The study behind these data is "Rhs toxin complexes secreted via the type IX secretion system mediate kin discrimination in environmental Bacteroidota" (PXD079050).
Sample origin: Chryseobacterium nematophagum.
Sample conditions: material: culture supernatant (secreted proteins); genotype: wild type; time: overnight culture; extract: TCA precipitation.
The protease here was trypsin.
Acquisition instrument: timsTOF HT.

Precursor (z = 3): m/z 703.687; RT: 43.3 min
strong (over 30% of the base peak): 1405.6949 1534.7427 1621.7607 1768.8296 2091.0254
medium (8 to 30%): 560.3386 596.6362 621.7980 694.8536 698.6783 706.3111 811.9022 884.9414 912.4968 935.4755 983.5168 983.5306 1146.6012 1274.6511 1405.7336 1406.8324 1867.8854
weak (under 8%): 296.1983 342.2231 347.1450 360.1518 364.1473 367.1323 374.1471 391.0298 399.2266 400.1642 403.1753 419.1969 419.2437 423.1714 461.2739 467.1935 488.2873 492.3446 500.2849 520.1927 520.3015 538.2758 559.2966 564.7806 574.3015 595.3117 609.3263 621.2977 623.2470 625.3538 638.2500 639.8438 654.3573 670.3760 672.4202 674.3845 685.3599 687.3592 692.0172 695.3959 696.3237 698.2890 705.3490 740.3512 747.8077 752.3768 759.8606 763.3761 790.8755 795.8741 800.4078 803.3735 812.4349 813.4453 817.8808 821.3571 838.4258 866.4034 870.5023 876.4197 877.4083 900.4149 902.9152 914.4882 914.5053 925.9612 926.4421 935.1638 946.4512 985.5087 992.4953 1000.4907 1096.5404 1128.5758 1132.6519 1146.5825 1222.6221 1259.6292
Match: QLVFSEMGAYATHNVSNIK - 0.99
PTMs: none | Elemental formula: C93H145N25O29S | Bonds covered: 13 of 18 | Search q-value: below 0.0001 | Order not shown by the fragments: Q1-L2, T12-H13, S16-K19
What each peak is: 423.17 is int(MGAY); 461.27 is y4; 488.29 is b4; 560.34 is y5; 609.33 is y11^2+; 674.38 is y6; 876.42 is y16-NH3^2+; 912.50 is y8; 946.45 is b9-NH3; 983.53 is y9; 1128.58 is y10-H2O; 1146.58 is y10; 1274.65 is y12; 1405.69 is y13; 1534.74 is y14; 1621.76 is y15; 1768.83 is y16; 1867.89 is y17